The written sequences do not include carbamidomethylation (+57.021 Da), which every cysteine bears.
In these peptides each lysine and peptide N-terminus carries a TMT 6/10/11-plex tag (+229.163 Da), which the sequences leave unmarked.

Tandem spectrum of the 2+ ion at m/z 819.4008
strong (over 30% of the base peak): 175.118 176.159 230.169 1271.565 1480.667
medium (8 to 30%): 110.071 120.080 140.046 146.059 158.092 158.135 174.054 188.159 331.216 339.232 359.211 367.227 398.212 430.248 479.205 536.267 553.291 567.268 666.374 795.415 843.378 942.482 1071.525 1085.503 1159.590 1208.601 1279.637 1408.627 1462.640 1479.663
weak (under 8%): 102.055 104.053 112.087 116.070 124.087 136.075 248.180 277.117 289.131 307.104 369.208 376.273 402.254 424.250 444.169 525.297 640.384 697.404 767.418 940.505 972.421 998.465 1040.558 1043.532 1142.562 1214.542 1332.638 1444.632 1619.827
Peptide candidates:
- HGELEFEAW(kyn)MR, probability 0.90
Modifications: oxidation to kynurenine on W9 | Molecular formula: C70[13C]4H109N18[15N]O21S | Calculated monoisotopic mass: 1636.7871 Da | Precursor error: -0.0 ppm | Share of listed intensity explained: 56% | Organism: Nematostella vectensis | Measured neutral mass: 1636.787 Da | Residues whose order the peaks leave open: none
Peak labels: E immonium 102.055, M immonium 104.053, H immonium 110.071, R-NH3 immonium 112.087, F immonium 120.080, y1-NH3 158.092, y1 175.118, intact tag 230.169, int. EF 277.117, y2-NH3 289.131, a1 339.232, b1 367.227, b5^2 398.212, b2 424.250, y3-NH3 479.205, a3 525.297, b7^2 536.267, b3 553.291, y4 567.268, b4 666.374, a5 767.418, b5 795.415, y6 843.378, b6 942.482, y7 972.421, a7 1043.532, b7 1071.525, y8 1085.503, b8 1142.562, y9 1214.542, y10 1271.565, b9 1332.638

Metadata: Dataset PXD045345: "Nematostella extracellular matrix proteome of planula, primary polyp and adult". Origin (species): Nematostella vectensis. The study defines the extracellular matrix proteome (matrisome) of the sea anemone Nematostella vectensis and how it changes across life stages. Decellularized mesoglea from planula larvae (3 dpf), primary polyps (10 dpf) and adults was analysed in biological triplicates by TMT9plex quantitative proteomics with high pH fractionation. Sample details: material: decellularized mesoglea (extracellular matrix). Protein digestion was performed with trypsin. Data were collected on Q Exactive.